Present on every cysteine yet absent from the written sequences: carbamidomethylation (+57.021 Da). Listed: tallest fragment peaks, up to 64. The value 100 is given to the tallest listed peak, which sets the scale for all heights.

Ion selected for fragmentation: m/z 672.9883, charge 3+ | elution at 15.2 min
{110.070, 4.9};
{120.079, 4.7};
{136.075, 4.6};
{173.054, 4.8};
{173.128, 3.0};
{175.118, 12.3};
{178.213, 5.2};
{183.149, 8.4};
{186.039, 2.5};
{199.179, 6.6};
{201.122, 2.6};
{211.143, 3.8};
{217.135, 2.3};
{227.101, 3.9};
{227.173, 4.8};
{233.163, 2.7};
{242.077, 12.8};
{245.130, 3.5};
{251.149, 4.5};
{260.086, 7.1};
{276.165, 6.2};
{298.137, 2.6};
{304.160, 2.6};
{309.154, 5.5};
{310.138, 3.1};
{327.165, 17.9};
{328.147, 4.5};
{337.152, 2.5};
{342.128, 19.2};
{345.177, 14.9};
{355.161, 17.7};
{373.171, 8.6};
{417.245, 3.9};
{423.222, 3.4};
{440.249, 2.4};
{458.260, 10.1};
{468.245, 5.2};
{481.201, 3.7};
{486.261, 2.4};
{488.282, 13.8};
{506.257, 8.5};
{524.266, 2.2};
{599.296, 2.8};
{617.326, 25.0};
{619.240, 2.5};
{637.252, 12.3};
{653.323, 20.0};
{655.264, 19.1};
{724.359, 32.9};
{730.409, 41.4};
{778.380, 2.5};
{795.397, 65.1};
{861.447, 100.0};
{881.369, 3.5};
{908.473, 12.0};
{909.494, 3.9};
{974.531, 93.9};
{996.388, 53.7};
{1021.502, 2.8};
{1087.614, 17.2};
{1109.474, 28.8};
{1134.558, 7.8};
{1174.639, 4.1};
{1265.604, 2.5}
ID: HIDDSSPEDLIAAFTETR - almost certain, 99%
Chemical formula: C86H133N23O33 | Monoisotopic mass: 2015.9436 Da | Mass error: -0.3 ppm | Intensity explained: 40% | Bond coverage: 12 of 17
Marked peaks: imm(H) 110.070, imm(F) 120.079, y1 175.118, b2 251.149, y2 276.165, y5(2+) 327.165, internal PED 342.128, b4 481.201, y4 506.257, b6-H2O 637.252, y5 653.323, b6 655.264, y6 724.359, y7-NH3 778.380, y7 795.397, b8 881.369, y8 908.473, b9 996.388, b10 1109.474

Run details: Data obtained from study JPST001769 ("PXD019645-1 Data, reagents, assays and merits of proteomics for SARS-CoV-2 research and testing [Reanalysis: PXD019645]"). Proteins were subjected to digestion with trypsin. Source instrument: Orbitrap Fusion Lumos.